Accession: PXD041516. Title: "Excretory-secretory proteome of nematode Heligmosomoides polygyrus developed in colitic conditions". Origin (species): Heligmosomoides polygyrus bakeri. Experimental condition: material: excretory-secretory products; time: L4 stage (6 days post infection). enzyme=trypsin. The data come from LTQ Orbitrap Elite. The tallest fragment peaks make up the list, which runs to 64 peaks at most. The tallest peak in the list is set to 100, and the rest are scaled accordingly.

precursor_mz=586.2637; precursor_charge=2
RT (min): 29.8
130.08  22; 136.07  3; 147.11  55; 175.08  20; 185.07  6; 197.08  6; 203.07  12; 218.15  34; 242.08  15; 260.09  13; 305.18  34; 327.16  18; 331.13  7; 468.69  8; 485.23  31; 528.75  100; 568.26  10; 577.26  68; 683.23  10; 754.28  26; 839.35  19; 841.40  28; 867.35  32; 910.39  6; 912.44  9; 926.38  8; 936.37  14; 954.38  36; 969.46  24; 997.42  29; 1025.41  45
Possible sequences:
1. DSGASNEAISAK, carrying a sodium ion in place of a proton (+21.982 Da) at an undetermined site [90%]
Source protein: F-BAR domain-containing protein (HPBE_LOCUS9834, A0A3P7ZEG5)
Location: 1561-1572
Protein's organism: Heligmosomoides polygyrus
Observed mass: 1170.513 Da
Marked peaks: 147.11 (y1); 203.07 (b2); 218.15 (y2); 242.08 (b3-18); 260.09 (b3); 305.18 (y3); 331.13 (b4); 485.23 (y10(2+)); 528.75 (y11(2+)); 577.26 (parent-18(2+)); 683.23 (b7); 839.35 (a9); 841.40 (y8); 867.35 (b9); 912.44 (y9); 926.38 (a10); 936.37 (b10-18); 954.38 (b10); 969.46 (y10); 997.42 (a11); 1025.41 (b11)